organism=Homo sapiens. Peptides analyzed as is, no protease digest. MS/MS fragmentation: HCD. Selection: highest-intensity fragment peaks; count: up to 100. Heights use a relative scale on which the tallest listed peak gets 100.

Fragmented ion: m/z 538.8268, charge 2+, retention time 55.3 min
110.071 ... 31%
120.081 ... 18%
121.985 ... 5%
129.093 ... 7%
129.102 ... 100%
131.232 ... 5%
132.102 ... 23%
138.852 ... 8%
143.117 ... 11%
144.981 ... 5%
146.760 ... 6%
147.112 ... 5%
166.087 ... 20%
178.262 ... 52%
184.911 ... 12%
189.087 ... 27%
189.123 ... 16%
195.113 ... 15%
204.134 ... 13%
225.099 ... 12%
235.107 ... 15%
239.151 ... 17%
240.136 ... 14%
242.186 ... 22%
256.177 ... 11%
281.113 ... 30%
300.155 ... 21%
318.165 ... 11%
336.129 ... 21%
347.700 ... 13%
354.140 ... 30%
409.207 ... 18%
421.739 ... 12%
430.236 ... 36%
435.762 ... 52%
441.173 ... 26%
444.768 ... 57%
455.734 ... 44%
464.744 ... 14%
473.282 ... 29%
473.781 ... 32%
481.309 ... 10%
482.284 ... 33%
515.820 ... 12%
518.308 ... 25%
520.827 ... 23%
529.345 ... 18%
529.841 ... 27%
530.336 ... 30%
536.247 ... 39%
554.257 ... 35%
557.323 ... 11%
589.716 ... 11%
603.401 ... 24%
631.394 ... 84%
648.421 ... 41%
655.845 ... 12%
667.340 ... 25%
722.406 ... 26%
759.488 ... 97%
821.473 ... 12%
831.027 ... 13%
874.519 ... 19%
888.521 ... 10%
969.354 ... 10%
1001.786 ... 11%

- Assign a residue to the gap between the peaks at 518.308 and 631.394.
  Peak-to-peak difference 113.086; matches leucine or isoleucine (L/I), residue mass 113.084.

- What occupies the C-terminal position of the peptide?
  That is leucine or isoleucine (L/I).

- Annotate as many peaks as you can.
  - y1 +L, 132.102
- y2 +G, 189.123
- y3 +E, 318.165
- y7, 821.473
- b2 +VR, 256.177
- b4 +YV, 518.308
- b5 +L, 631.394
- b6 +K, 759.488
- b7 +E, 888.521
- b7++, 444.768
- b8++ +G, 473.282
- y3-H2O, 300.155
- b2-NH3, 239.151
- b7-H2O++, 435.762
- a5, 603.401
- b8++ isotope, 473.781

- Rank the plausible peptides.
  VRYVLKEGL [high, 99%]
Likely interfering peptide: SEHSIIKDF (2+), giving y1 166.087, y2 281.113, b3 354.140, y3 409.207, b4 441.173, b5 554.257, b6 667.340, y6 722.406